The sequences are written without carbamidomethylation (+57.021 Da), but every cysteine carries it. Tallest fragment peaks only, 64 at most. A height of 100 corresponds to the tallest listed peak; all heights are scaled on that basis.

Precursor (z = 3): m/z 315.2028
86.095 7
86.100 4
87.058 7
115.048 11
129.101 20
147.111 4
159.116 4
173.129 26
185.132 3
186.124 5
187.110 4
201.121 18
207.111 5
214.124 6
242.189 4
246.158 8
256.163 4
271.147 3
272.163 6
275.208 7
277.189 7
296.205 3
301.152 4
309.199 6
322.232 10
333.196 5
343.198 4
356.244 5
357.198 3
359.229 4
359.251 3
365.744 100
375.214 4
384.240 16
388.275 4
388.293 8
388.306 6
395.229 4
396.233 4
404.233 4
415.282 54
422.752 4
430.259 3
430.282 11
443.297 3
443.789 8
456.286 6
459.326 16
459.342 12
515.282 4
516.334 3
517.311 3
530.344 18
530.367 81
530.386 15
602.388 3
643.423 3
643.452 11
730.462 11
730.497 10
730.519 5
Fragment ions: 365.744: y7(2+); 530.367: y5; 415.282: y8(2+); 129.101: y1-H2O; 459.326: y4; 115.048: b2; 643.452: y6; 322.232: y6(2+); 388.293: y3; 443.789: y9(2+); 86.095: immonium L/I; 275.208: y2; 277.189: y8(3+); 272.163: internal SLA; 309.199: prec-H2O(3+); 186.124: a3; 147.111: y1; 301.152: b4; 343.198: internal SLAA; 242.189: internal LK
Best match: GGVSLAALKK
Assignment confidence: very strong, 99%
PTMs: none
Chemical formula: C42H78N12O12
Calculated monoisotopic mass: 942.5862 Da
Backbone bonds with an ion: 9 of 9
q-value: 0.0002
Species: Homo sapiens
Order not shown by the fragments: none

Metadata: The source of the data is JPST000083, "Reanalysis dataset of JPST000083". organism=Homo sapiens. Sample conditions: strain: 414C2 induced pluripotent stem cell line; material: cells. For digestion, trypsin was used. Note that the instrument was TripleTOF 5600.